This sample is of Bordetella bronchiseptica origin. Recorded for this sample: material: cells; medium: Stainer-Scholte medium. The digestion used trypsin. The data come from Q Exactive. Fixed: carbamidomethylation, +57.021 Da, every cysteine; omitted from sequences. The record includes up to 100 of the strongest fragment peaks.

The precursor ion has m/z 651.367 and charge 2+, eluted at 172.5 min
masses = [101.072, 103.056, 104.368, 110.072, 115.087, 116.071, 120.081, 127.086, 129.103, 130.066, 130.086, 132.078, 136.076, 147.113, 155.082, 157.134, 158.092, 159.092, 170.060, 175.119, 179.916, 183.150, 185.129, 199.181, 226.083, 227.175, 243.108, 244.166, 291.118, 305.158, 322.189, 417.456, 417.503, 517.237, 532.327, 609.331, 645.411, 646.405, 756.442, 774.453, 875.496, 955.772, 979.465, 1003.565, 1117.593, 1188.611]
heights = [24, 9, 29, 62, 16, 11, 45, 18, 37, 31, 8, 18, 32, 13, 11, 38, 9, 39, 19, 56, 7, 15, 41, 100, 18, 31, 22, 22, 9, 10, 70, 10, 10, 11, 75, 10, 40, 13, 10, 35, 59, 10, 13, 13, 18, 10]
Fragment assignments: 175.119 [y1], 532.327 [y4], 645.411 [y5], 774.453 [y6], 875.496 [y7], 1003.565 [y8], 1117.593 [y9], 185.129 [b2], 158.092 [y1-NH3], 756.442 [y6-H2O], 157.134 [a2], 101.072 [imm. Q], 120.081 [imm. F]
Putative peptide: LANQTELPFLR
Chance of being right: 99%
PTMs: none
Monoisotopic mass: 1300.7139 Da
Taxon: Bordetella bronchiseptica
Measured neutral mass: 1300.719 Da
Order taken from the database: L1-A2, P8-L10